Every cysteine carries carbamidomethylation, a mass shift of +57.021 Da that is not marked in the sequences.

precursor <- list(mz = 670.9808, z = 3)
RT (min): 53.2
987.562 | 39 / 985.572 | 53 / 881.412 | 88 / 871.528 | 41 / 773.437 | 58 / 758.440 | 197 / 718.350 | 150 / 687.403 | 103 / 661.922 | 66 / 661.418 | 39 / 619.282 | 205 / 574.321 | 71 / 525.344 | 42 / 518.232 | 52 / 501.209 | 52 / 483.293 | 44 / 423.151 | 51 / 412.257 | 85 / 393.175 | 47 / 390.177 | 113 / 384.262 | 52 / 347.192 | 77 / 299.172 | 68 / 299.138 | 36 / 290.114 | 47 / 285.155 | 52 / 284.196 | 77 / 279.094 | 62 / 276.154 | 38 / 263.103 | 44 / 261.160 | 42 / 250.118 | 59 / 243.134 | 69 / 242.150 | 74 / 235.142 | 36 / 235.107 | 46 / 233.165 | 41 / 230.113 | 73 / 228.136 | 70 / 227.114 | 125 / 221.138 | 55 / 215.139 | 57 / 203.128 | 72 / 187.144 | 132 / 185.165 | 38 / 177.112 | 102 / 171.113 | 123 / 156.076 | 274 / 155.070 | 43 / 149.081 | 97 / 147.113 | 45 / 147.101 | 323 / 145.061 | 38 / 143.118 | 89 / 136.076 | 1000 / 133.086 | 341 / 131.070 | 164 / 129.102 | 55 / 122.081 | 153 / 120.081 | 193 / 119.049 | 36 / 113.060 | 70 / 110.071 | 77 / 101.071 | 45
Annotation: 156.076 is y1 | 227.114 is y2 | 390.177 is y3 | 518.232 is y4 | 619.282 is y5 | 718.350 is y6 | 881.412 is y7 | 145.061 is b2 | 423.151 is b4 | 501.209 is y4-NH3 | 290.114 is b3-H2O | 284.196 is int(LGL) | 285.155 is int(GLN) | 393.175 is int(TQY) | 101.071 is Imm-Q | 110.071 is Imm-H | 120.081 is Imm-F | 136.076 is Imm-Y
Peptide call: GSYDFLGLNYYVTQYAH (prob. 0.99)
PTMs: none; Bond coverage: 9 of 16; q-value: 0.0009; Peptide ends: one end was not made by the enzyme

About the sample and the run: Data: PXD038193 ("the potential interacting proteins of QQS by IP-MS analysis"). Sample source (organism): Arabidopsis thaliana. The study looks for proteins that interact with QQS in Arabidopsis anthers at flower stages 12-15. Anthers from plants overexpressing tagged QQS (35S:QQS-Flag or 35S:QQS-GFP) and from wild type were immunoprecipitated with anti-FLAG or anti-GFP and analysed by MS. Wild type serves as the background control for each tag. The sample: material: anthers; time: flower stage 12-15; genotype: QQS overexpression (35S:QQS-GFP); extract: anti-GFP immunoprecipitation. Protein cleavage by trypsin. MS2 spectra: HCD, acquired on LTQ.